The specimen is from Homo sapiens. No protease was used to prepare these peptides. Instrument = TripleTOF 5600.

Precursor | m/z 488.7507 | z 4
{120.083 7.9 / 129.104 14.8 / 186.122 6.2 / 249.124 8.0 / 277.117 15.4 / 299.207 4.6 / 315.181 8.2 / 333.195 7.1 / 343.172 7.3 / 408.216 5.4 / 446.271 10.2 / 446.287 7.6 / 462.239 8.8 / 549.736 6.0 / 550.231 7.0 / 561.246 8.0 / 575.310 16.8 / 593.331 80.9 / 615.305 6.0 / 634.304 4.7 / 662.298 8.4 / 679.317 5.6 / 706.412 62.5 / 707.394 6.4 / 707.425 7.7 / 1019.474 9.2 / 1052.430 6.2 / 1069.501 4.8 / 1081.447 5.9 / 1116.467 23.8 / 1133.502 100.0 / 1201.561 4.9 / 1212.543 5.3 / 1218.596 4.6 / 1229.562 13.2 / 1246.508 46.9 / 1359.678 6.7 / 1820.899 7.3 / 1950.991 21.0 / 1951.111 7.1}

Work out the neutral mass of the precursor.
The expression (m/z − 1.00728) × 4 evaluates to 1950.974 Da.

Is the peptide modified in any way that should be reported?
Modified: yes (oxidation on M5).

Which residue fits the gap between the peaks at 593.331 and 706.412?
The gap is 113.081, which matches leucine or isoleucine (L/I), residue mass 113.084.

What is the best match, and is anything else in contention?
GERAM[+15.9949]TKDNNLLGKFEL (secure)

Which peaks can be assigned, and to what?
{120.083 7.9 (imm(F)) / 129.104 14.8 (?) / 186.122 6.2 (?) / 249.124 8.0 (int. FE-CO) / 277.117 15.4 (int. FE) / 299.207 4.6 (int. LGK) / 315.181 8.2 (a3) / 333.195 7.1 (int. GKF) / 343.172 7.3 (b3) / 408.216 5.4 (y3) / 446.271 10.2 (?) / 446.287 7.6 (?) / 462.239 8.8 (int. GKFE) / 549.736 6.0 (?) / 550.231 7.0 (?) / 561.246 8.0 (b5) / 575.310 16.8 (y5-H2O) / 593.331 80.9 (y5) / 615.305 6.0 (?) / 634.304 4.7 (?) / 662.298 8.4 (b6) / 679.317 5.6 (?) / 706.412 62.5 (y6) / 707.394 6.4 (?) / 707.425 7.7 (?) / 1019.474 9.2 (b9) / 1052.430 6.2 (?) / 1069.501 4.8 (b10-CH4SO) / 1081.447 5.9 (?) / 1116.467 23.8 (b10-NH3) / 1133.502 100.0 (b10) / 1201.561 4.9 (?) / 1212.543 5.3 (?) / 1218.596 4.6 (?) / 1229.562 13.2 (b11-NH3) / 1246.508 46.9 (?) / 1359.678 6.7 (b12) / 1820.899 7.3 (b16) / 1950.991 21.0 (?) / 1951.111 7.1 (?)}